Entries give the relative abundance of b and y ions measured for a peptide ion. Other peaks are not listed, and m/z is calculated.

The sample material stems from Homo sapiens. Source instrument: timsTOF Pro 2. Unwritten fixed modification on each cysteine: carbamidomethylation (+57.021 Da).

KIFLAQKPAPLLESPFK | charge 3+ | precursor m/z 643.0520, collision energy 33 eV
242.186	50	b2
294.181	38	y2
389.255	50	b3
391.234	31	y3
415.268	80	b7^2+
465.768	82	y8^2+
478.266	100	y4
499.313	60	b9^2+
501.287	86	y9^2+
502.339	74	b4
549.813	58	y10^2+
573.376	49	b5
604.382	35	b11^2+
607.309	88	y5
613.861	44	y11^2+
677.890	73	y12^2+
701.434	83	b6
713.409	94	y13^2+
720.393	52	y6
725.445	65	b13^2+
768.961	56	b14^2+
769.951	65	y14^2+
829.529	58	b7
833.477	67	y7
843.485	52	y15^2+
891.022	68	b16^2+
900.027	66	y16^2+
930.529	91	y8
997.619	44	b9
1001.567	59	y9
1098.619	27	y10
1226.714	59	y11
1425.810	65	y13

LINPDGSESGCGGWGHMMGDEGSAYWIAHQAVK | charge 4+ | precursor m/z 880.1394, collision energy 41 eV
341.218	100	b3
445.277	26	y4
476.772	77	y8^2+
553.298	48	b5
558.303	76	y9^2+
582.336	18	y5
593.822	41	y10^2+
610.320	39	b6
653.373	59	y6
665.849	64	y12^2+
697.352	55	b7
730.370	76	y13^2+
766.457	62	y7
816.394	59	y15^2+
881.914	78	y16^2+
947.435	71	y17^2+
952.536	49	y8
1094.430	6	b21^2+
1115.600	29	y9
1130.478	6	b11
1187.500	20	b12
1194.536	41	y22^2+
1201.975	59	b24^2+
1274.551	55	y23^2+
1283.507	45	b25^2+
1303.062	61	y24^2+
1330.690	21	y12
1346.578	46	y25^2+

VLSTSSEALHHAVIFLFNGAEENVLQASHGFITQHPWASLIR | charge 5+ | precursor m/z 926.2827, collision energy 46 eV
300.192	21	b3
401.239	18	b4
401.287	11	y3
421.748	50	y7^2+
488.271	30	b5
488.319	25	y4
490.277	47	y8^2+
554.307	23	y9^2+
559.356	5	y5
575.304	18	b6
581.796	23	b11^2+
604.830	42	y10^2+
617.315	57	b12^2+
661.372	21	y11^2+
666.849	44	b13^2+
704.346	13	b7
723.391	61	b14^2+
734.907	35	y12^2+
745.436	15	y6
763.417	36	y13^2+
775.383	7	b8
796.925	18	b15^2+
831.947	40	y14^2+
842.488	100	y7
853.467	76	b16^2+
875.463	72	y15^2+
888.467	26	b9
910.981	71	y16^2+
927.001	12	b17^2+
975.011	89	y17^2+
979.547	12	y8
984.023	21	b18^2+
1012.534	23	b19^2+
1025.526	7	b10
1031.553	48	y18^2+
1048.052	24	b20^2+
1081.087	29	y19^2+
1107.606	16	y9
1112.573	21	b21^2+
1138.108	32	y20^2+
1162.585	9	b11
1177.095	4	b22^2+
1202.630	77	y21^2+
1208.653	20	y10
1233.622	12	b12
1234.116	16	b23^2+
1267.151	25	y22^2+
1302.670	19	y23^2+
1321.738	6	y11
1331.180	40	y24^2+
1332.691	19	b13
1388.202	22	y25^2+
1445.775	5	b14
1461.736	18	y26^2+
1518.278	17	y27^2+
1525.827	9	y13
1591.812	15	y28^2+
1592.843	11	b15